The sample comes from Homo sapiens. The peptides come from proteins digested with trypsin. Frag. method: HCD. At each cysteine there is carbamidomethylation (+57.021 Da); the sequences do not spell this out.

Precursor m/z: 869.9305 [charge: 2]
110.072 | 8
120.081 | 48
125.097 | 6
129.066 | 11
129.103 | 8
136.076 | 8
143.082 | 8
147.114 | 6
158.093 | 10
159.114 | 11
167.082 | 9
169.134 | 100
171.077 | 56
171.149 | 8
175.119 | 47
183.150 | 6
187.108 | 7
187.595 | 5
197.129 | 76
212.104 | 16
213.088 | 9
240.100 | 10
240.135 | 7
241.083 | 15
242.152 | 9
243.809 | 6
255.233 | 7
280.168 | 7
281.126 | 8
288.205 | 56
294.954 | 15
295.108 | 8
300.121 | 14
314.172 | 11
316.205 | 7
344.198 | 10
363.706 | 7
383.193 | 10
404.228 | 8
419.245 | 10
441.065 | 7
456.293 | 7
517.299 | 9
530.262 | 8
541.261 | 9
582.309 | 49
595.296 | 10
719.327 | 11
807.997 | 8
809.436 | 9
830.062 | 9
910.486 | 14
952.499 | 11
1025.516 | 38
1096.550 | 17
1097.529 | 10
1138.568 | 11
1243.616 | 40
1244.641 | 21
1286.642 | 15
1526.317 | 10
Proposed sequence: (+42.01)-QEPVFADTNIYMLR (near certain)
Modified residues: acetylation on the N-terminus | Theoretical neutral mass: 1737.8396 Da | Precursor error: +3.9 ppm | Bonds covered: 11 of 13 | Protein match: Histone-lysine N-methyltransferase SMYD1 (SMYD1, Q8NB12) | Taxon: Homo sapiens
Assignments:
m/z 169.134: internal-PV-CO
m/z 197.129: internal-PV
m/z 171.077: b1
m/z 288.205: y2
m/z 582.309: y4
m/z 120.081: F immonium
m/z 175.119: y1
m/z 1243.616: y10
m/z 1025.516: y8
m/z 1096.550: y9
m/z 910.486: y7
m/z 300.121: b2
m/z 158.093: y1-NH3
m/z 419.245: y3
m/z 344.198: internal-PVF
m/z 809.436: y6
m/z 530.262: internal-PVFAD
m/z 143.082: a1
m/z 136.076: Y immonium